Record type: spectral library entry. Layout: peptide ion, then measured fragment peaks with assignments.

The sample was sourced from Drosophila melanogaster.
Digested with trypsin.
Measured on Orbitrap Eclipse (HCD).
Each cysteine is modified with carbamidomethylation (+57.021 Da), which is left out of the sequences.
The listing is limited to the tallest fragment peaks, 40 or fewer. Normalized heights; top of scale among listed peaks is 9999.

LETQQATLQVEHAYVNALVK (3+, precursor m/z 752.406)
157.134 <2221> AL-CO internal
159.092 <2382>
166.086 <2458>
175.119 <4119>
185.129 <3215> AL internal
195.077 <1724>
199.181 <1725>
212.103 <2641> TQ-H2O internal
215.139 <9999> a2
223.108 <1807>
230.114 <4795> TQ internal
243.134 <6933> b2
246.181 <3123> y2
288.204 <1926>
305.162 <1627>
341.145 <2164>
544.346 <1660> y5
677.364 <1655> y12-NH3^2
742.416 <1741> y13^2
769.401 <1657>
792.941 <3154> y14^2
806.477 <2948> y7
828.458 <4677> y15^2
848.443 <2653>
848.694 <2773>
876.698 <1805>
876.947 <1955>
877.515 <3598> y8
883.975 <4956> y16-NH3^2
892.486 <3362> y16^2
933.502 <1740>
948.007 <2056> y17-NH3^2
948.484 <2606>
1007.041 <2191> y18^2
1014.571 <3653> y9
1125.575 <2134>
1143.614 <4186> y10
1171.632 <1881>
1242.682 <2865> y11
1370.735 <1667> y12
Assignment confidence: firm, 99%

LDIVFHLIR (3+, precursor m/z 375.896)
110.071 <1875> H immonium
120.081 <1637> F immonium
133.086 <481>
141.102 <388>
156.102 <513>
157.134 <272>
158.092 <276> y1-NH3
166.061 <263>
175.119 <2846> y1
183.113 <1620>
185.165 <1650> IV-CO internal
199.180 <300>
201.123 <9999> a2
213.160 <496> IV internal
219.149 <822>
223.155 <483> HL-CO internal
229.118 <4272> b2
233.089 <766>
251.150 <1110> HL internal
257.140 <521> FH-CO internal
268.108 <439>
269.677 <3571> y4^2
271.177 <272> y2-NH3
285.135 <2184> FH internal
288.203 <1396> y2
328.187 <533> DIV internal
343.210 <1667> y5^2
346.223 <254>
384.203 <1269> VFH internal
384.261 <351> y3-NH3
392.745 <538> y6^2
398.219 <1368> FHL internal
401.287 <3794> y3
497.287 <561> IVFH internal
511.302 <272> FHLI internal
521.319 <613> y4-NH3
538.346 <5170> y4
668.388 <414> y5-NH3
685.414 <7568> y5
784.482 <4279> y6
Assignment confidence: firm, 99%

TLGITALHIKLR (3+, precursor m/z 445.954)
120.081 <1139>
129.102 <1611>
133.086 <444>
136.076 <396>
141.102 <449>
143.118 <1391>
147.113 <299>
149.045 <836>
167.055 <1149>
168.055 <289>
171.113 <567>
175.119 <482> y1
187.144 <3493> a2
201.123 <2080>
215.139 <435> b2
225.043 <366>
254.150 <332> b3-H2O
272.161 <447> b3
305.183 <388>
325.187 <366>
325.988 <283>
333.724 <622> y5^2
341.018 <471>
342.018 <1577>
343.997 <372>
359.029 <3557>
360.029 <9999>
386.219 <423>
390.266 <286> y6^2
416.298 <375> y3
430.089 <775>
433.277 <365>
476.308 <848> y8^2
529.382 <763> y4
561.364 <1235> y10^2
666.440 <1332> y5
779.524 <580> y6
821.522 <279>
850.560 <549> y7
951.607 <759> y8
Assignment confidence: firm, 99%

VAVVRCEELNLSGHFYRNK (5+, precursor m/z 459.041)
171.113 <5266> b2
171.149 <1489>
175.119 <1462>
177.112 <3183>
195.088 <1926> GH internal
200.139 <2043> LN-CO internal
228.135 <1637> LN internal
282.121 <1791> SGH internal
432.728 <3985> y6^2
461.238 <2751> y7^2
504.755 <8609> y8^2
529.309 <1762>
530.312 <1894>
545.250 <1900> VRCE internal
561.296 <3985> y9^2
575.225 <1480> RCEE internal
580.320 <5114> y4
599.294 <2453>
601.293 <1326>
609.806 <2031> y10-NH3^2
618.318 <3399> y10^2
643.396 <1662>
644.319 <2536>
662.994 <1297>
663.325 <1798>
668.998 <3718>
674.293 <4443>
674.671 <3028> y16^3
710.365 <1839> y5-NH3
715.356 <1651>
727.388 <9999> y5
773.361 <5410>
816.404 <1405>
844.398 <5173>
864.447 <1849> y6
901.419 <1734>
921.468 <3151> y7
943.465 <5245> b8
1000.487 <1621>
1008.500 <4278> y8
Assignment confidence: firm, 99%

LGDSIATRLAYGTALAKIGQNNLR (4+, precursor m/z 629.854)
171.113 <1452> b2
175.119 <605> y1
200.140 <1391> AK internal
286.141 <1203> b3
355.162 <1045> b4-H2O
373.173 <863> b4
458.262 <588>
471.779 <1701> y8^2
507.297 <1276> y9^2
516.290 <587> y4
563.839 <960> y10^2
599.358 <720> y11^2
644.348 <1048> y5
654.042 <646> y18^3
677.721 <3161> y19^3
701.370 <9999> y6
715.416 <1099> y20^3
744.427 <2099> y21^3
759.924 <1027> y14^2
782.769 <2081> y22^3
795.442 <568> y15^2
795.773 <954>
796.107 <1538>
801.776 <5141> y23^3
814.453 <9345>
851.980 <892> b17^2
885.480 <820>
905.486 <840>
942.549 <3825> y8
998.564 <1011> b10
1013.586 <3730> y9
1018.570 <1117>
1089.606 <931>
1105.588 <611>
1126.670 <911> y10
1220.630 <585>
1277.650 <1036>
1390.734 <785> b14
1404.751 <581>
1461.772 <1079>
Assignment confidence: firm, 99%